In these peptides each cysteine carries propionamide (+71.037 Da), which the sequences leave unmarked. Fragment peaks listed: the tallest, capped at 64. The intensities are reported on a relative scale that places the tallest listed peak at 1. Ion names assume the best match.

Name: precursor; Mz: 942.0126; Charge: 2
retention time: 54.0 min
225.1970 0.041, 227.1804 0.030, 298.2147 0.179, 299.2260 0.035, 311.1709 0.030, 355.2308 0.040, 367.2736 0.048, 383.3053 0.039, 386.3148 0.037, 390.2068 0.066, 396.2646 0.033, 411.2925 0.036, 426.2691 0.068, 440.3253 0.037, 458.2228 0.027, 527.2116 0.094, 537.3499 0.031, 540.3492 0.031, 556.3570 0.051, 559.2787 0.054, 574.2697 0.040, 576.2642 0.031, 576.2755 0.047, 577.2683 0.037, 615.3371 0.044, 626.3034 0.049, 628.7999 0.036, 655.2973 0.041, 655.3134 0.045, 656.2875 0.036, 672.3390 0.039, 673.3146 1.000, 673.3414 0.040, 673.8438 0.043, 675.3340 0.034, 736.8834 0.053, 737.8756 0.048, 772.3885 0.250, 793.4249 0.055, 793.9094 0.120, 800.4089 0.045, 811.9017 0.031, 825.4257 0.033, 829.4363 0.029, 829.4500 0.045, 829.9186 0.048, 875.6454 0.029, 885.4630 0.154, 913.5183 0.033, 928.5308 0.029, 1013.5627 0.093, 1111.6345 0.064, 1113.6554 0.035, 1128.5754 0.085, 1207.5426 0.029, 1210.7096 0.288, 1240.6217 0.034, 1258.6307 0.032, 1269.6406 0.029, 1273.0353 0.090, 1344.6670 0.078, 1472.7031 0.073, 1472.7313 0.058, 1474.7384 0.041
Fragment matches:
y5 576.2642
y6 673.3146
y7 772.3885
y8 885.4630
y9 1013.5627
y10 1128.5754
y12 1344.6670
y14 1472.7313
b3 298.2147
b4 411.2925
b11 1111.6345
b12 1210.7096
y6-H2O 655.2973
y6-NH3 656.2875
y11-NH3 1240.6217
a4 383.3053
internal PADNE 527.2116
First choice: ILAIGASEDKLVPADNEK, probability 99%
Chemical formula: C82H139N21O29; Monoisotopic mass: 1882.0048 Da; Mass error: +3.1 ppm; Matched intensity: 56%; Bonds covered: 9 of 17; From protein: Dihydrolipoyllysine-residue acetyltransferase component of pyruvate dehydrogenase complex, mitochondrial (DLAT, P10515); Taxon: Homo sapiens; Precursor neutral mass: 1882.011 Da; Peptide ends: one end was not made by the enzyme; Residues whose order the peaks leave open: I1-A3, G5-A6, S7-E8, A14-K18

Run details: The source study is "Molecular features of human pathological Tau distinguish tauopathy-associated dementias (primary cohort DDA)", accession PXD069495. Sample origin: Homo sapiens. Pathological Tau was isolated from post-mortem brains of people with different tauopathies (Alzheimer disease, familial AD, chronic traumatic encephalopathy, corticobasal degeneration, Pick's disease, progressive supranuclear palsy, dementia with Lewy bodies) and healthy controls to map disease-specific post-translational modifications. This subset holds data-dependent acquisition runs of sarkosyl-insoluble Tau fractions from Alzheimer disease and chronic traumatic encephalopathy cases. Digestion enzyme: trypsin. These spectra were measured on timsTOF Pro.